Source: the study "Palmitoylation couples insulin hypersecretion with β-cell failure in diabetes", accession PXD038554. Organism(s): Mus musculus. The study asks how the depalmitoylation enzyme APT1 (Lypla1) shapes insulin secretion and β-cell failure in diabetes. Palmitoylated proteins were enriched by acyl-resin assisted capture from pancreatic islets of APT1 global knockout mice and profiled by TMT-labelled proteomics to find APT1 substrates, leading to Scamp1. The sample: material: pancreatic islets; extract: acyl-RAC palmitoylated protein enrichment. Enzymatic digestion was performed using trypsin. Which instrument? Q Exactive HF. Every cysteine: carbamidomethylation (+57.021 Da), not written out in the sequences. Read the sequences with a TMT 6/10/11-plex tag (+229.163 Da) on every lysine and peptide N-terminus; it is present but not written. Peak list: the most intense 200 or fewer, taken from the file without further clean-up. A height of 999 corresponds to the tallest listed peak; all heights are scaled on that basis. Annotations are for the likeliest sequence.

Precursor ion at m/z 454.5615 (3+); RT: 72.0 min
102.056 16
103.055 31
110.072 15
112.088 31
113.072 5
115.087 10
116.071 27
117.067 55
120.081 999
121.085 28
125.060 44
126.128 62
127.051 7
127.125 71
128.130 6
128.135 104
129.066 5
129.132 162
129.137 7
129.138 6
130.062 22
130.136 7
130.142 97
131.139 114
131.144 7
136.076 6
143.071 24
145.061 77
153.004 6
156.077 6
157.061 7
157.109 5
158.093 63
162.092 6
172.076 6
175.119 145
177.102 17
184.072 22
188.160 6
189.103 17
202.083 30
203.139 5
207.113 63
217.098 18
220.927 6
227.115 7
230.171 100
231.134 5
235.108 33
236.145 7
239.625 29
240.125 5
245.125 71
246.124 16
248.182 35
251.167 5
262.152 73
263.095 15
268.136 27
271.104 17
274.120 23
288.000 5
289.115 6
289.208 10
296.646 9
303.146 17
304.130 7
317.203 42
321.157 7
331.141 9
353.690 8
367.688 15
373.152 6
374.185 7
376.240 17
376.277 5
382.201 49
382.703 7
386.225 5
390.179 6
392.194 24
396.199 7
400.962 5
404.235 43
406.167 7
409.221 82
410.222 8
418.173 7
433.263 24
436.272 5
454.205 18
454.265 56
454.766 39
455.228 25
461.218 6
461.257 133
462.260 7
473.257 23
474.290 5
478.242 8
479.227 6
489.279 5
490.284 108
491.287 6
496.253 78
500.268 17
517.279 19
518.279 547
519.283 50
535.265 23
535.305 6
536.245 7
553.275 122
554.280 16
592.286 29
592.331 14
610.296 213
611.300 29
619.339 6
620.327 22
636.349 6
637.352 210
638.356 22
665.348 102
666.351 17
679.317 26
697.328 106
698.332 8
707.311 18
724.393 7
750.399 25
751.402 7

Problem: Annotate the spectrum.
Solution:
* 112.088 = immonium R-17
* 117.067 = internal SG-28
* 120.081 = immonium F
* 121.085 = immonium F M+1
* 126.128 = reporter
* 127.051 = internal SG-18
* 127.125 = reporter
* 128.130 = reporter
* 128.135 = reporter
* 129.132 = reporter
* 129.137 = reporter
* 129.138 = reporter
* 130.136 = reporter
* 130.142 = reporter
* 131.139 = reporter
* 131.144 = reporter
* 145.061 = internal SG
* 157.109 = y1-18
* 158.093 = y1-17
* 175.119 = y1
* 184.072 = internal SGG-18
* 202.083 = internal SGG
* 207.113 = internal FS-28
* 217.098 = internal FS-18
* 230.171 = cleaved tag
* 235.108 = internal FS
* 239.625 = y4-18^2+
* 240.125 = y4-18^2+ M+1
* 245.125 = y2-17
* 262.152 = y2
* 268.136 = y5-18^2+
* 289.115 = internal SGGS
* 289.208 = a1
* 296.646 = y6-18^2+
* 317.203 = b1
* 376.240 = a2
* 386.225 = b2-18
* 392.194 = y3-17
* 404.235 = b2
* 409.221 = y3
* 410.222 = y3 M+1
* 433.263 = a3
* 461.257 = b3
* 462.260 = b3 M+1
* 478.242 = y4-18
* 479.227 = y4-17
* 490.284 = a4
* 491.287 = a4 M+1
* 496.253 = y4
* 500.268 = b4-18
* 518.279 = b4
* 519.283 = b4 M+1
* 535.265 = y5-18
* 536.245 = y5-17
* 553.275 = y5
* 554.280 = y5 M+1
* 592.286 = y6-18
* 610.296 = y6
* 611.300 = y6 M+1
* 637.352 = a5
* 638.356 = a5 M+1
* 665.348 = b5
* 666.351 = b5 M+1
* 679.317 = y7-18
* 697.328 = y7
* 698.332 = y7 M+1

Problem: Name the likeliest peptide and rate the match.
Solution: SSGGFSGGSFSR (high)

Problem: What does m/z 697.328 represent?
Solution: It is y7 at m/z 697.328: the last 7 residues (SGGSFSR), charge 1+.

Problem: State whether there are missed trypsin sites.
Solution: Zero.

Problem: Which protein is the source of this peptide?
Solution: Keratin, type I cytoskeletal 10 (Krt10, P02535), residues 40 to 51 (not unique: other genes encoding it, 1).